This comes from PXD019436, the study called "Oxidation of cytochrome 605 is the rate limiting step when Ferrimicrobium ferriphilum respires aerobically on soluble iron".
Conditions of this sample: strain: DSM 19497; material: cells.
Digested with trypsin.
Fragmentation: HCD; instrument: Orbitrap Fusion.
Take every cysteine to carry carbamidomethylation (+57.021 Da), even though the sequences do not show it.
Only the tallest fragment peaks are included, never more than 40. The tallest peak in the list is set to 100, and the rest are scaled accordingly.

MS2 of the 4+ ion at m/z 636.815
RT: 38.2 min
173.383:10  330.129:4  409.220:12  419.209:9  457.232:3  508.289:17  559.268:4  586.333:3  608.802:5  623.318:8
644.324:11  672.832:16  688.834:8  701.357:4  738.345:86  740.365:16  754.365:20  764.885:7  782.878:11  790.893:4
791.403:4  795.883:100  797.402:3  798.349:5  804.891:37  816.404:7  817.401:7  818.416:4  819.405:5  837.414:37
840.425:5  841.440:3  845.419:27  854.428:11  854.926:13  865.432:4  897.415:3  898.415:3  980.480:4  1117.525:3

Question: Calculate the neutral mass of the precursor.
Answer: Using (m/z − 1.00728) × 4, the mass is 2543.231 Da.

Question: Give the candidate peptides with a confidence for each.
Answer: DVSLEHALDHVAGYTVVN[+0.9840]DVSFR
Conf.: 0.99
Not ruled out: none

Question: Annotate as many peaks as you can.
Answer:
330.129,VN[+0.9840]D internal
409.220,y3
419.209,y7²⁺
508.289,y4
559.268,b10²⁺
608.802,b11²⁺
623.318,y5
644.324,b12²⁺
672.832,b13²⁺
738.345,y6
754.365,b14²⁺
795.883,b15-H2O²⁺
804.891,b15²⁺
819.405,y7-H2O
837.414,y7
845.419,b16-H2O²⁺
854.428,b16²⁺
854.926,b16²⁺ 13C
980.480,b9
1117.525,b10

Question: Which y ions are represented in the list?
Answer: y3, y4, y5, y6 and y7.